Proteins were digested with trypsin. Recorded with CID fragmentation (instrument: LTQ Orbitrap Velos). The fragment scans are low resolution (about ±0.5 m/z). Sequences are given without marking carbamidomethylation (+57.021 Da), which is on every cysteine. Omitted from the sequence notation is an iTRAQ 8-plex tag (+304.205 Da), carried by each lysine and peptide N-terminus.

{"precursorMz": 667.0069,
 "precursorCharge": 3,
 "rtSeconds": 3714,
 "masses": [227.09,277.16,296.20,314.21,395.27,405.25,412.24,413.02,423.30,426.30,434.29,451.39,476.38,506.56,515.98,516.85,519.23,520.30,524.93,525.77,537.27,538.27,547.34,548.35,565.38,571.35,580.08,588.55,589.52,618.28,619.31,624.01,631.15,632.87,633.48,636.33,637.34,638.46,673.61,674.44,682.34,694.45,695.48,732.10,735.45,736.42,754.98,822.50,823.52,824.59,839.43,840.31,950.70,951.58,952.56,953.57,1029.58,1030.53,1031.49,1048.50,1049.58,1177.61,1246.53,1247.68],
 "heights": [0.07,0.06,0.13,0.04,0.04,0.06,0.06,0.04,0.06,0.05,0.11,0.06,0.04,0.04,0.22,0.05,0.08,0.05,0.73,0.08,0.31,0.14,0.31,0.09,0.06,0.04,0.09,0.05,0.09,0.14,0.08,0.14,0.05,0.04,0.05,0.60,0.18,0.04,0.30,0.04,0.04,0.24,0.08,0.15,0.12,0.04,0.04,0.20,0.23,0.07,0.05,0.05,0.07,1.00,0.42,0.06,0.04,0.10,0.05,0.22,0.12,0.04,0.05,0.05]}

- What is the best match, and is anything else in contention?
  EIFEQPESVVNTM[Oxidation]R
Certainty: 99%

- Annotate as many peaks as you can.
  405.25 (y3-H2O) | 423.30 (y3) | 434.29 (b1) | 519.23 (y4-H2O) | 524.93 (y9++) | 537.27 (y4) | 538.27 (y4 isotope) | 547.34 (b2) | 548.35 (b2 isotope) | 589.52 (b7++) | 618.28 (y5-H2O) | 624.01 (b8-H2O++) | 632.87 (b8++) | 636.33 (y5) | 637.34 (y5 isotope) | 673.61 (b9-H2O++) | 682.34 (b9++) | 694.45 (b3) | 695.48 (b3 isotope) | 732.10 (b10++) | 735.45 (y6) | 736.42 (y6 isotope) | 822.50 (y7) | 823.52 (b4) | 824.59 (b4 isotope) | 839.43 (b12++) | 951.58 (b5 or y8) | 1030.53 (y9-H2O or b6-H2O) | 1048.50 (y9 or b6) | 1177.61 (b7)

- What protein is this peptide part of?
  Glutamine--fructose-6-phosphate aminotransferase [isomerizing] 1 (Gfpt1, P82808, Rattus norvegicus), residues 328 to 341.